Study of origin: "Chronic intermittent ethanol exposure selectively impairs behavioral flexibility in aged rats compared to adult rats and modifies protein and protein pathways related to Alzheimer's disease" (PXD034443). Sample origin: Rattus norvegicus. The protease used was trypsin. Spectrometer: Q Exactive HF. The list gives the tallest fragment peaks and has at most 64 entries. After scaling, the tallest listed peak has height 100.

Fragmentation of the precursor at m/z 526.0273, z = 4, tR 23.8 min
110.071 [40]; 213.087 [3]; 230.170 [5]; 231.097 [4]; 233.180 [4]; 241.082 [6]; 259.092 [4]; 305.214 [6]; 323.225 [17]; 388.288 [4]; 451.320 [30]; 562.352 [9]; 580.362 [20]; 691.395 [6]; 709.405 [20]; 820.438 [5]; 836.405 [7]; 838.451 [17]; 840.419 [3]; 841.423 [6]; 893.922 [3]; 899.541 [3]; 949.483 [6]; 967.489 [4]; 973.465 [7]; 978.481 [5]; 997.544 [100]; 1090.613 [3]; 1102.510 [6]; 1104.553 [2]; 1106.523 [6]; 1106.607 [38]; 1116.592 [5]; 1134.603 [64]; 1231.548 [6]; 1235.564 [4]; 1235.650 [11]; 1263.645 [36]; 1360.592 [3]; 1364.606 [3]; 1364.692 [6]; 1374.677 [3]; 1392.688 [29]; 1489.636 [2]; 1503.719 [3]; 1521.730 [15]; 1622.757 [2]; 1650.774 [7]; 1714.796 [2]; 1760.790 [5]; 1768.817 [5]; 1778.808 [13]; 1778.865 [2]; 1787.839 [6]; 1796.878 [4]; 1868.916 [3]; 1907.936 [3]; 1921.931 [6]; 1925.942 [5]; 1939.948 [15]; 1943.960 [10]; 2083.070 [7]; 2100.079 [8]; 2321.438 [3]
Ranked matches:
  (tmtpro)-YVLHC(cam)QGTEEEK(tmtpro), 90%
Formula: C79[13C]14H147N19[15N]4O29S
Mass error: -0.3 ppm
Cleavages seen: 4 of 11
Protein match: Eukaryotic peptide chain release factor subunit 1 (Etf1, Q5U2Q7)
Residues: 331-342
Measured neutral mass: 2100.080 Da
Residues the ladder does not order: Y1-T8
Matched peaks:
110.071 [40] "imm(H)"; 213.087 [3] "?"; 230.170 [5] "?"; 231.097 [4] "?"; 233.180 [4] "?"; 241.082 [6] "?"; 259.092 [4] "?"; 305.214 [6] "tag ion"; 323.225 [17] "?"; 388.288 [4] "?"; 451.320 [30] "y1+"; 562.352 [9] "y2-H2O+"; 580.362 [20] "y2+"; 691.395 [6] "y3-H2O+"; 709.405 [20] "y3+"; 820.438 [5] "y4-H2O+"; 836.405 [7] "?"; 838.451 [17] "y4+"; 840.419 [3] "?"; 841.423 [6] "?"; 893.922 [3] "?"; 899.541 [3] "?"; 949.483 [6] "?"; 967.489 [4] "?"; 973.465 [7] "?"; 978.481 [5] "?"; 997.544 [100] "?"; 1090.613 [3] "?"; 1102.510 [6] "?"; 1104.553 [2] "?"; 1106.523 [6] "?"; 1106.607 [38] "?"; 1116.592 [5] "?"; 1134.603 [64] "?"; 1231.548 [6] "?"; 1235.564 [4] "?"; 1235.650 [11] "a8+"; 1263.645 [36] "b8+"; 1360.592 [3] "?"; 1364.606 [3] "?"; 1364.692 [6] "a9+"; 1374.677 [3] "b9-H2O+"; 1392.688 [29] "b9+"; 1489.636 [2] "?"; 1503.719 [3] "b10-H2O+"; 1521.730 [15] "b10+"; 1622.757 [2] "?"; 1650.774 [7] "b11+"; 1714.796 [2] "?"; 1760.790 [5] "?"; 1768.817 [5] "?"; 1778.808 [13] "?"; 1778.865 [2] "?"; 1787.839 [6] "?"; 1796.878 [4] "?"; 1868.916 [3] "?"; 1907.936 [3] "?"; 1921.931 [6] "?"; 1925.942 [5] "?"; 1939.948 [15] "?"; 1943.960 [10] "?"; 2083.070 [7] "?"; 2100.079 [8] "?"; 2321.438 [3] "?"